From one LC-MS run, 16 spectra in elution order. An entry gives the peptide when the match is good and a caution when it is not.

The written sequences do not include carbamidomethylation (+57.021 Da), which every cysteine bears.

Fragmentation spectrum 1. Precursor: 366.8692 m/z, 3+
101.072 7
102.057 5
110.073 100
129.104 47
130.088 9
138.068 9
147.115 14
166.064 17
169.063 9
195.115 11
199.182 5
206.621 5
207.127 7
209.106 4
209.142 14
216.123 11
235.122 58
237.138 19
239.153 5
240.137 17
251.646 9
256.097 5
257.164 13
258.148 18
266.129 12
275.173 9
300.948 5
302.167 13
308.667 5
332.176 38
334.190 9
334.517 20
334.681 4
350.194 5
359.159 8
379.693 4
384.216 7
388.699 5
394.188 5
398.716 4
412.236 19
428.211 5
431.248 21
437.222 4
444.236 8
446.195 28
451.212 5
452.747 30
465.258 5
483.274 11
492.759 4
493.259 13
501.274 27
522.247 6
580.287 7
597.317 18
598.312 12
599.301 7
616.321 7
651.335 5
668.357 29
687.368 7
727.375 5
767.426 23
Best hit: PPHVANAHQK
ID confidence: 0.99
Calculated mass: 1097.5730 Da
Precursor error: +11.6 ppm
Share of listed intensity explained: 80%
Bond coverage: 9 of 9
Peak annotations: 101.072 Imm-Q; 110.073 Imm-H; 129.104 y1-18; 130.088 y1-17; 147.115 y1; 195.115 b2; 206.621 y3^2; 207.127 int. PH-28; 209.106 int. AH; 209.142 int. HV-28; 216.123 b4^2; 235.122 int. PH; 237.138 int. HV; 251.646 b5^2; 257.164 y2-18; 258.148 y2-17; 266.129 int. HQ; 275.173 y2; 302.167 y8^3; 308.667 b6^2; 332.176 b3; 334.190 int. PHV; 334.517 y9^3; 334.681 y6^2; 384.216 y7^2; 394.188 int. ANAH; 412.236 y3; 431.248 b4; 444.236 y8-17^2; 451.212 int. NAHQ; 452.747 y8^2; 483.274 y4; 492.759 y9-17^2; 501.274 y9^2; 580.287 y5-17; 597.317 y5; 598.312 b6-18; 599.301 b6-17; 651.335 y6-17; 668.357 y6; 687.368 b7; 767.426 y7

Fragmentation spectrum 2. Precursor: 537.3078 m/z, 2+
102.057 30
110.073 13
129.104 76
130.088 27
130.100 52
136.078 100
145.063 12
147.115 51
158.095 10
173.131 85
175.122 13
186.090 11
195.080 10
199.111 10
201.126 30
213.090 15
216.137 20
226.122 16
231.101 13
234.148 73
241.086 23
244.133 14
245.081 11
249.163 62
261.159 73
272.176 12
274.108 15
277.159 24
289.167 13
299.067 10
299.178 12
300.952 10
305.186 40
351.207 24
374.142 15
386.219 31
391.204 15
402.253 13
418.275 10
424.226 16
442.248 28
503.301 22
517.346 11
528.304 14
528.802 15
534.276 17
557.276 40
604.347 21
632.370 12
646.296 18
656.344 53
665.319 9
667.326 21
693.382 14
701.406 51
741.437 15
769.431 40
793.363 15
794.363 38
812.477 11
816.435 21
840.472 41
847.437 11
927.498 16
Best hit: RAVN(+0.98)DVIASK
ID confidence: 0.90
Calculated mass: 1072.5877 Da
Precursor error: +12.4 ppm
Share of listed intensity explained: 36%
Bond coverage: 6 of 9
Peak annotations: 129.104 y1-18; 130.088 y1-17; 147.115 y1; 216.137 y2-18; 234.148 y2; 305.186 y3; 418.275 y4; 442.248 b4; 517.346 y5; 528.304 precursor-18^2; 528.802 precursor-18^2 M+1; 557.276 b5; 632.370 y6; 656.344 b6; 741.437 a7; 769.431 b7; 812.477 a8; 840.472 b8; 927.498 b9

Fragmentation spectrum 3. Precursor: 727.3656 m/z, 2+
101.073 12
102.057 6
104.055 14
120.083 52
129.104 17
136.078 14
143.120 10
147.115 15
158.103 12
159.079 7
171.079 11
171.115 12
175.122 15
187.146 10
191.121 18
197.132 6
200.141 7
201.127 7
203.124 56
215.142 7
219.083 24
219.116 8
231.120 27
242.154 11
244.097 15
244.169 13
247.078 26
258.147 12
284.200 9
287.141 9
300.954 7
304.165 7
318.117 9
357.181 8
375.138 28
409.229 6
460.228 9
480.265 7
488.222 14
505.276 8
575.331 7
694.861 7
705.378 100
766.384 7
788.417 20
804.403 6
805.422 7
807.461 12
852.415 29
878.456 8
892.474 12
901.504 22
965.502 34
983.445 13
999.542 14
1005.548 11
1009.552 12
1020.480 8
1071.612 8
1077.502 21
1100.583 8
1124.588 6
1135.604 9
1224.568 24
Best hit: DMAGLLM(+15.99)PQAAYR isolated at M+1
ID confidence: 0.99
Calculated mass: 1451.6901 Da
Share of listed intensity explained: 44%
Bond coverage: 9 of 12
Peak annotations: 101.073 Imm-Q; 104.055 Imm-M; 136.078 Imm-Y; 175.122 y1; 219.083 a2; 242.154 int. AGL; 247.078 b2; 284.200 int. GLL; 318.117 b3; 375.138 b4; 409.229 y3; 460.228 a5; 480.265 y4; 488.222 b5; 694.861 precursor-64^2; 705.378 y6; 788.417 y7-64; 852.415 y7; 901.504 y8-64; 965.502 y8; 1071.612 y10-64; 1135.604 y10

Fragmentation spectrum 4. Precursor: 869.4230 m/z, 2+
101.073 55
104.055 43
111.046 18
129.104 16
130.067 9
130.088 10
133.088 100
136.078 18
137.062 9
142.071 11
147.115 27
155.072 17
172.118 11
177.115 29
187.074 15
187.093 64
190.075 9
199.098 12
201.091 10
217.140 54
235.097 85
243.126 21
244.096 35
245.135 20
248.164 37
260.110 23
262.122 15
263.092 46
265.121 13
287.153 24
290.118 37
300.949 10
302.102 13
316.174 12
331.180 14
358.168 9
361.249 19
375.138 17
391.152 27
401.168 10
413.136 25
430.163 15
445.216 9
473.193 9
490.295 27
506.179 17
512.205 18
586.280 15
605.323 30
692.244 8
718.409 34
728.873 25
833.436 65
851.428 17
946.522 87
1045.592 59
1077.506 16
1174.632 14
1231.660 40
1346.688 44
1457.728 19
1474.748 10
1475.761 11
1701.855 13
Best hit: MMQDGEVLDIDEITK isolated at M+1
ID confidence: 0.99
Calculated mass: 1735.8008 Da
Share of listed intensity explained: 60%
Bond coverage: 13 of 14
Peak annotations: 101.073 Imm-Q; 104.055 Imm-M; 129.104 y1-18; 130.088 y1-17; 147.115 y1; 187.074 int. GE; 235.097 a2; 244.096 int. QD; 248.164 y2; 260.110 int. MQ; 263.092 b2; 302.102 int. DGE; 358.168 int. IDE; 361.249 y3; 375.138 int. MQD; 391.152 b3; 430.163 int. QDGE; 473.193 int. DIDE; 490.295 y4; 506.179 b4; 605.323 y5; 692.244 b6; 718.409 y6; 728.873 y13-18^2; 833.436 y7; 946.522 y8; 1045.592 y9; 1174.632 y10; 1231.660 y11; 1346.688 y12; 1457.728 y13-17; 1474.748 y13; 1475.761 y13 M+1

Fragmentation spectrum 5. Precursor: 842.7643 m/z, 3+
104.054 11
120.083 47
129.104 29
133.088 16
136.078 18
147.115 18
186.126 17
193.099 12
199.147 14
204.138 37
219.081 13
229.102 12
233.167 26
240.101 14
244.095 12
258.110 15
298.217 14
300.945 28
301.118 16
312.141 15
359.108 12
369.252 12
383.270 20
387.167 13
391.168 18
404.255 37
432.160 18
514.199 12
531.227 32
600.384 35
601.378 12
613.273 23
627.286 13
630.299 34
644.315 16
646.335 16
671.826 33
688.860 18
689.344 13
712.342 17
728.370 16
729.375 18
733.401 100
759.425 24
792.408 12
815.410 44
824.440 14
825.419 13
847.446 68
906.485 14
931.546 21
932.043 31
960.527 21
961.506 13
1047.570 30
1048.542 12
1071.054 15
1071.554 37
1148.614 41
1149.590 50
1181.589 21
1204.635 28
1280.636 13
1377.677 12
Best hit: GKEIAM(+15.99)IFQDPMTSLNPTMSIGK isolated at M+1
ID confidence: 0.99
Calculated mass: 2524.2376 Da
Share of listed intensity explained: 45%
Bond coverage: 13 of 22
Peak annotations: 104.054 Imm-M; 120.083 Imm-F; 129.104 y1-18; 147.115 y1; 186.126 b2; 204.138 y2; 391.168 int. FQD; 404.255 y4; 644.315 int. PMTSLN; 646.335 b6; 688.860 y13^2; 689.344 b12^2; 733.401 y7; 759.425 b7; 847.446 y8; 906.485 b8; 960.527 y9; 1047.570 y10; 1148.614 y11; 1149.590 b10; 1181.589 b22-17^2; 1377.677 b12

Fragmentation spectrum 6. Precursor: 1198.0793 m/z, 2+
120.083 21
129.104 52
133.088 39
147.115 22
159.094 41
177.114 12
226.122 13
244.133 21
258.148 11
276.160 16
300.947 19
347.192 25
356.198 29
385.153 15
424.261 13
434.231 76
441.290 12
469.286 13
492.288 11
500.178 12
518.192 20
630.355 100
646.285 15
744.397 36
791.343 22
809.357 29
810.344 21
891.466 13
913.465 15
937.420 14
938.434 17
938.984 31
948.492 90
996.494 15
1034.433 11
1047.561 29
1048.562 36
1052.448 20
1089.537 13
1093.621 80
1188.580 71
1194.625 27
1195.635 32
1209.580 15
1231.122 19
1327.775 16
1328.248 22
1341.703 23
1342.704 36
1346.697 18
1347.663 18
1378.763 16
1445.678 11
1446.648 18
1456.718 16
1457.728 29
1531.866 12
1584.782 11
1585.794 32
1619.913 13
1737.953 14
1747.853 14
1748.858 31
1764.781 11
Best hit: ESWDKYQDFFVGFNPVSAEK isolated at M+2
ID confidence: 0.99
Calculated mass: 2392.1012 Da
Share of listed intensity explained: 61%
Bond coverage: 15 of 19
Peak annotations: 120.083 Imm-F; 129.104 y1-18; 147.115 y1; 159.094 Imm-W; 244.133 int. DK; 258.148 y2-18; 276.160 y2; 347.192 y3; 385.153 b3-18; 434.231 y4; 500.178 b4-18; 518.192 b4; 630.355 y6; 646.285 b5; 744.397 y7; 791.343 b6-18; 809.357 b6; 891.466 y8; 937.420 b7; 948.492 y9; 1034.433 b8-18; 1047.561 y10; 1048.562 y10 M+1; 1052.448 b8; 1194.625 y11; 1195.635 y11 M+1; 1341.703 y12; 1342.704 y12 M+1; 1456.718 y13; 1457.728 y13 M+1; 1584.782 y14; 1585.794 y14 M+1; 1747.853 y15; 1748.858 y15 M+1

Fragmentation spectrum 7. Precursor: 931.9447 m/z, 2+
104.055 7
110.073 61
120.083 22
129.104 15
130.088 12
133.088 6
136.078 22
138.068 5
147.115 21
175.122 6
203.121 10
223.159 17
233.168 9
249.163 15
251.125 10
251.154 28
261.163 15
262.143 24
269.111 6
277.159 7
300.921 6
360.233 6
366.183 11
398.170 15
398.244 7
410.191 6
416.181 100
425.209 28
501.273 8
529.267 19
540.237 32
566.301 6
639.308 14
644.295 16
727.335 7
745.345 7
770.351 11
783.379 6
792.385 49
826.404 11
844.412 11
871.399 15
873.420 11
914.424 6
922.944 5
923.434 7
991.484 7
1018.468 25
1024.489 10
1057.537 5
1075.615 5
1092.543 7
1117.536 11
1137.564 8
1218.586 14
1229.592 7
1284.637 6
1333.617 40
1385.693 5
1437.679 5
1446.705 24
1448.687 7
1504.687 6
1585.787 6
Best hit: FMHLDTVFTMVDYDK isolated at M+1
ID confidence: 0.99
Calculated mass: 1860.8426 Da
Share of listed intensity explained: 79%
Bond coverage: 13 of 14
Peak annotations: 104.055 Imm-M; 110.073 Imm-H; 120.083 Imm-F; 129.104 y1-18; 130.088 y1-17; 136.078 Imm-Y; 147.115 y1; 223.159 int. HL-28; 251.125 a2; 251.154 int. HL; 262.143 y2; 269.111 int. MH; 366.183 int. HLD; 398.170 b3-18; 416.181 b3; 425.209 y3; 501.273 a4; 529.267 b4; 540.237 y4; 639.308 y5; 644.295 b5; 727.335 b6-18; 745.345 b6; 770.351 y6; 783.379 y13-18^2; 792.385 y13^2; 826.404 b7-18; 844.412 b7; 871.399 y7; 991.484 b8; 1018.468 y8; 1092.543 b9; 1117.536 y9; 1218.586 y10; 1333.617 y11; 1437.679 b12; 1446.705 y12

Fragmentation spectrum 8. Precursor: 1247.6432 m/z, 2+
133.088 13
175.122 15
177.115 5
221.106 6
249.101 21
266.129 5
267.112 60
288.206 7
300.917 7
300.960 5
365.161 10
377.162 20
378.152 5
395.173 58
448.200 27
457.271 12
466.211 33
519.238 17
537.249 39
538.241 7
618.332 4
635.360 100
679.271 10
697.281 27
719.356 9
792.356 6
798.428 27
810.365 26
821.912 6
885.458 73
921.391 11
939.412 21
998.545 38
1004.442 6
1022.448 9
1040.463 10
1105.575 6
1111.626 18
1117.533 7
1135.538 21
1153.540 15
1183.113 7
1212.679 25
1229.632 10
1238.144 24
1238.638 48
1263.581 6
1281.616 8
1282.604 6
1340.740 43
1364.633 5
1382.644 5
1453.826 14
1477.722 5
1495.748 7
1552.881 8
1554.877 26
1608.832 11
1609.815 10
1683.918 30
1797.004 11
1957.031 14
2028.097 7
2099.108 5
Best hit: EHQAACIETIQTLISYPSYLR isolated at M+1
ID confidence: 0.99
Calculated mass: 2492.2370 Da
Share of listed intensity explained: 87%
Bond coverage: 17 of 20
Peak annotations: 175.122 y1; 249.101 b2-18; 266.129 int. HQ; 267.112 b2; 288.206 y2; 377.162 b3-18; 395.173 b3; 448.200 b4-18; 457.271 int. IETI; 466.211 b4; 519.238 b5-18; 537.249 b5; 618.332 y5-17; 635.360 y5; 679.271 b6-18; 697.281 b6; 792.356 b7-18; 798.428 y6; 810.365 b7; 885.458 y7; 939.412 b8; 998.545 y8; 1022.448 b9-18; 1040.463 b9; 1105.575 y19-17^2; 1111.626 y9; 1135.538 b10-18; 1153.540 b10; 1212.679 y10; 1238.144 precursor-18^2; 1238.638 precursor-17^2; 1281.616 b11; 1340.740 y11; 1364.633 b12-18; 1382.644 b12; 1453.826 y12; 1477.722 b13-18; 1495.748 b13; 1554.877 y13; 1608.832 b14; 1683.918 y14; 1797.004 y15; 1957.031 y16; 2099.108 y18

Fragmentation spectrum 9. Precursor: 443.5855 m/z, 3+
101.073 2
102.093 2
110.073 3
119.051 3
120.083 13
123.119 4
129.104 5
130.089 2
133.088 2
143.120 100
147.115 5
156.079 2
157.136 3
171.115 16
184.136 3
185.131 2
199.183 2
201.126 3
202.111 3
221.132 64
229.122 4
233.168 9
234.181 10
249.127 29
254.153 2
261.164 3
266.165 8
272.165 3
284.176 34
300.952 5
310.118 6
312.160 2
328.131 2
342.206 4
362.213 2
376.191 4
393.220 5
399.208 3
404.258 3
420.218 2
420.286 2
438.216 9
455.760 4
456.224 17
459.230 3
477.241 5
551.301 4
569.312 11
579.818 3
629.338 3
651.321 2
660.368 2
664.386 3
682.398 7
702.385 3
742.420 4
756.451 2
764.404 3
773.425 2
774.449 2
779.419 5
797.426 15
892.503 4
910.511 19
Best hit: GITFLDLLGN(+0.98)HK
ID confidence: 0.99
Calculated mass: 1327.7136 Da
Precursor error: +15.8 ppm
Share of listed intensity explained: 84%
Bond coverage: 10 of 11
Peak annotations: 110.073 Imm-H; 120.083 Imm-F; 129.104 y1-18; 130.089 y1-17; 143.120 a2; 147.115 y1; 171.115 b2; 201.126 int. LD-28; 221.132 int. TF-28; 229.122 int. LD; 233.168 int. FL-28; 249.127 int. TF; 254.153 b3-18; 261.164 int. FL; 266.165 y2-18; 272.165 b3; 284.176 y2; 310.118 int. GN(+0.98)H; 342.206 int. LDL; 362.213 int. ITF; 376.191 int. FLD; 399.208 y3; 438.216 y4-18; 455.760 y8^2; 456.224 y4; 477.241 int. TFLD; 569.312 y5; 579.818 y10^2; 629.338 b6-18; 682.398 y6; 742.420 b7-18; 779.419 y7-18; 797.426 y7; 892.503 y8-18; 910.511 y8

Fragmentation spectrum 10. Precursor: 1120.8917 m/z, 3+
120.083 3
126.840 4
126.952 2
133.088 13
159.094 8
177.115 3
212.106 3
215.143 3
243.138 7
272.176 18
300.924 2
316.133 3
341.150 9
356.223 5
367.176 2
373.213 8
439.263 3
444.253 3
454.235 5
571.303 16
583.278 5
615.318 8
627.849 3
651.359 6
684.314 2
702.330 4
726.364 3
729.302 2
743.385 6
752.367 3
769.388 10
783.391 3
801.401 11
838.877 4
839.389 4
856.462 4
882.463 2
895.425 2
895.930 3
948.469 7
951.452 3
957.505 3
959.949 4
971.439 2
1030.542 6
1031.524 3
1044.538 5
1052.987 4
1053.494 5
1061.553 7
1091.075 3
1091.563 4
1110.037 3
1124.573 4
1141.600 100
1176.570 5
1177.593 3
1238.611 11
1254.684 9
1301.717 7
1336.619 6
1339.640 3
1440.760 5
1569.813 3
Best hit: TQHSTFVFIDCPNELEWIPSTIQGNAPEK isolated at M+2
ID confidence: 0.99
Calculated mass: 3357.5976 Da
Share of listed intensity explained: 69%
Bond coverage: 19 of 28
Peak annotations: 120.083 Imm-F; 159.094 Imm-W; 212.106 b2-18; 215.143 int. TI; 243.138 int. EL; 316.133 int. EW; 341.150 int. PNE; 367.176 b3; 373.213 y3; 444.253 y4; 454.235 int. PNEL; 571.303 y11^2; 583.278 int. PNELE; 615.318 y6; 627.849 y12^2; 684.314 b6-18; 702.330 b6; 743.385 y7; 783.391 b7-18; 801.401 b7; 838.877 b14^2; 856.462 y8; 895.425 b15^2; 895.930 b15^2 M+1; 948.469 b8; 957.505 y9; 959.949 b16^2; 1044.538 y10; 1052.987 b17^2; 1053.494 b17^2 M+1; 1061.553 b9; 1124.573 y11-17; 1141.600 y11; 1176.570 b10; 1254.684 y12; 1336.619 b11; 1440.760 y13; 1569.813 y14

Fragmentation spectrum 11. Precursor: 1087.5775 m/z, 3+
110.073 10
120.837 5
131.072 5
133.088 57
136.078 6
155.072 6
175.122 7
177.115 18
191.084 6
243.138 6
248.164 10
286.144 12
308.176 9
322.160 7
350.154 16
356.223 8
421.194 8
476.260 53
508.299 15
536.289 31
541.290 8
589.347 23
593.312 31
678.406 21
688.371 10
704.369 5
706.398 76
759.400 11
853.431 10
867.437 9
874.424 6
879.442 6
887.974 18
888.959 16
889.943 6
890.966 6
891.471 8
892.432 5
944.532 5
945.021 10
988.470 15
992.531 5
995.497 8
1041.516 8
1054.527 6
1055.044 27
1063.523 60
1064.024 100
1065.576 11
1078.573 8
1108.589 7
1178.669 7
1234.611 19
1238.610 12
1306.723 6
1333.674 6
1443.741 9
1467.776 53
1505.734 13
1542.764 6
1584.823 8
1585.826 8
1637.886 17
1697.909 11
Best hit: GLDIHGLPYVIQYDLPMTKESYIHRSGR isolated at M+2
ID confidence: 0.90
Calculated mass: 3257.6656 Da
Share of listed intensity explained: 26%
Bond coverage: 10 of 27
Peak annotations: 110.073 Imm-H; 136.078 Imm-Y; 175.122 y1; 286.144 b3; 308.176 int. IHG; 536.289 b5; 593.312 b6; 688.371 b7-18; 706.398 b7; 888.959 b16-18^2; 1065.576 b10; 1178.669 b11; 1306.723 b12; 1542.764 b27^2; 1584.823 b14; 1585.826 b14 M+1; 1697.909 b15

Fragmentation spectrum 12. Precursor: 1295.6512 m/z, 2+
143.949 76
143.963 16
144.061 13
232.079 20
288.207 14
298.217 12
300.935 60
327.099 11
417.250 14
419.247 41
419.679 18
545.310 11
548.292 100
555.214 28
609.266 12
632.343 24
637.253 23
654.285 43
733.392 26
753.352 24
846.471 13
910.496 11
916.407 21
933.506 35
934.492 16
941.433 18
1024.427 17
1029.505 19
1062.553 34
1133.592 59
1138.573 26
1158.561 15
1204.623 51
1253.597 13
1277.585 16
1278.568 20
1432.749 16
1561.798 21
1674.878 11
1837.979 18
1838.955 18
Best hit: D(-18.01)NDVEVVYLEDLAAESLTSQELR
ID confidence: 0.40
Could also be: DND(-18.01)VEVVYLEDLAAESLTSQELR (0.40); none of these (0.20)
Peak annotations, assuming the first: 288.207 y2; 327.099 b3; 417.250 y3; 545.310 y4; 555.214 b5; 632.343 y5; 637.253 b6-17; 654.285 b6; 733.392 y6; 753.352 b7; 846.471 y7; 916.407 b8; 933.506 y8; 1029.505 b9; 1062.553 y9; 1133.592 y10; 1158.561 b10; 1204.623 y11; 1432.749 y13; 1561.798 y14; 1674.878 y15

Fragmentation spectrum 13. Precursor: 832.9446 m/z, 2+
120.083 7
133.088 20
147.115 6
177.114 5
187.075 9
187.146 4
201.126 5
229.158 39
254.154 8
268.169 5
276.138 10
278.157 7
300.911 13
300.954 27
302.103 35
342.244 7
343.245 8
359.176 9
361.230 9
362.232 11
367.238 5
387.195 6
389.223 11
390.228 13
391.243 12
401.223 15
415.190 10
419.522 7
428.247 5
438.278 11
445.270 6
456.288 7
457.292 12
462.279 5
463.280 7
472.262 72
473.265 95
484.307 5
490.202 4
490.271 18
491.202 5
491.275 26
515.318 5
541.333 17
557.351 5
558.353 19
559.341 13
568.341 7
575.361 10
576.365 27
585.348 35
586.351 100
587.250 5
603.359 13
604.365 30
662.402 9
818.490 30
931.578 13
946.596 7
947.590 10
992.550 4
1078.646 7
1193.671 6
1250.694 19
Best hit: N(+0.98)ADLGDFIGVTGIIMK
ID confidence: 0.98
Calculated mass: 1663.8491 Da
Precursor error: +15.3 ppm
Share of listed intensity explained: 19%
Bond coverage: 11 of 15
Peak annotations: 120.083 Imm-F; 147.115 y1; 187.075 b2; 278.157 y2; 302.103 b3; 387.195 a4; 391.243 y3; 415.190 b4; 457.292 y9-18^2; 662.402 y6; 818.490 y8; 931.578 y9; 1078.646 y10; 1193.671 y11; 1250.694 y12

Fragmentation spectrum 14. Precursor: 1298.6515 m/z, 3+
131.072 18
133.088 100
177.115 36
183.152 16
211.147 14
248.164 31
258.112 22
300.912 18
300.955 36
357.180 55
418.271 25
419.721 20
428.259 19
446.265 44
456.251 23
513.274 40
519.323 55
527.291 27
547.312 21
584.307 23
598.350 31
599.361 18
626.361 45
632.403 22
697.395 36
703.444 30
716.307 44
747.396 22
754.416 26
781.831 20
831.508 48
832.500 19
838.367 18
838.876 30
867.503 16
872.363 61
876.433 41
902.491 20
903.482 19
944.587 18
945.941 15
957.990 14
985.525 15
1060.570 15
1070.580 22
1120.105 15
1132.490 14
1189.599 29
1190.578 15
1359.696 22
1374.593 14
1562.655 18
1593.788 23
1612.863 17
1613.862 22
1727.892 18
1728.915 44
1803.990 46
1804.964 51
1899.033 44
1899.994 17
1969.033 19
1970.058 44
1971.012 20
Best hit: HQNVDDYPYGGGAGMLLTAQPIFSGIEAIEAETPTTK isolated at M+2
ID confidence: 0.90
Calculated mass: 3890.8673 Da
Share of listed intensity explained: 31%
Bond coverage: 16 of 36
Peak annotations: 248.164 y2; 428.259 y4-18; 446.265 y4; 547.312 y5; 716.307 b14^2; 747.396 y7; 781.831 b15^2; 838.367 b16^2; 838.876 b16^2 M+1; 872.363 b7; 876.433 y8; 902.491 y17^2; 957.990 y18-17^2; 1060.570 y10; 1132.490 b9; 1189.599 y11; 1359.696 y13; 1374.593 b13; 1562.655 b15; 1593.788 y15; 1803.990 y17

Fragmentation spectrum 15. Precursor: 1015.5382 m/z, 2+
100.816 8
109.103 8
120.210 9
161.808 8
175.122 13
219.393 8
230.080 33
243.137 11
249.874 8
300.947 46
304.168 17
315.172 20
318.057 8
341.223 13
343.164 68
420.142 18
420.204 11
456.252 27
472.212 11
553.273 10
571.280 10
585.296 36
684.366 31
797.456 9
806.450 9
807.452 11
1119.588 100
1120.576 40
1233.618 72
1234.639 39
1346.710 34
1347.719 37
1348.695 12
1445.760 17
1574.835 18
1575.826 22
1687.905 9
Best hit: DGGLIEVLNPSELFLEER
ID confidence: 0.99
Calculated mass: 2029.0368 Da
Precursor error: +12.3 ppm
Share of listed intensity explained: 69%
Bond coverage: 10 of 17
Peak annotations: 175.122 y1; 230.080 b3; 243.137 int. IE; 304.168 y2; 315.172 a4; 341.223 int. GGLI; 343.164 b4; 456.252 b5; 585.296 b6; 684.366 b7; 797.456 b8; 806.450 y6; 1119.588 y9; 1233.618 y10; 1346.710 y11; 1347.719 y11 M+1; 1445.760 y12; 1574.835 y13; 1575.826 y13 M+1; 1687.905 y14

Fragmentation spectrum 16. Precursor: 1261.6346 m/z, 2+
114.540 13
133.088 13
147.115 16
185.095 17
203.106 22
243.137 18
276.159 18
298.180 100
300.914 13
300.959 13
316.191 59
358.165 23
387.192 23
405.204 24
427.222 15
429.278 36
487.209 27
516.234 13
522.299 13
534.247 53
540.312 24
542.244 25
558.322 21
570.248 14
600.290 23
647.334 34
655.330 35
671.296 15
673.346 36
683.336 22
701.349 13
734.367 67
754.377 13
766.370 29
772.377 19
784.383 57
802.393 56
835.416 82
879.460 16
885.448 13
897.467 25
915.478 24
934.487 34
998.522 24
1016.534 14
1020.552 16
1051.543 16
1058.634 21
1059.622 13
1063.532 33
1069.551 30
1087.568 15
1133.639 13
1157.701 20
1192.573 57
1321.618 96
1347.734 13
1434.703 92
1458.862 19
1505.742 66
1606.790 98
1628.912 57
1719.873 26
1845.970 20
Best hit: TTILEDEITALEEEVTSLEEEK isolated at M+1
ID confidence: 0.99
Calculated mass: 2520.2218 Da
Share of listed intensity explained: 74%
Bond coverage: 20 of 21
Peak annotations: 147.115 y1; 185.095 b2-18; 203.106 b2; 243.137 int. LE; 276.159 y2; 298.180 b3-18; 316.191 b3; 358.165 int. LED; 387.192 y3-18; 405.204 y3; 429.278 b4; 487.209 int. LEDE; 516.234 y4-18; 534.247 y4; 540.312 b5-18; 558.322 b5; 647.334 y5; 673.346 b6; 734.367 y6; 784.383 b7-18; 802.393 b7; 835.416 y7; 897.467 b8-18; 915.478 b8; 934.487 y8; 998.522 b9-18; 1016.534 b9; 1063.532 y9; 1069.551 b10-18; 1087.568 b10; 1192.573 y10; 1321.618 y11; 1434.703 y12; 1505.742 y13; 1606.790 y14; 1719.873 y15

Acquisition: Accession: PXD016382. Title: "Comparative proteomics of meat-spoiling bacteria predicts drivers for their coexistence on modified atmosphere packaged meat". Experimental condition: material: bacterial cells; medium: meat simulation medium; time: exponential growth phase. Protease: trypsin. Fragmentation: HCD; instrument: Q Exactive HF-X.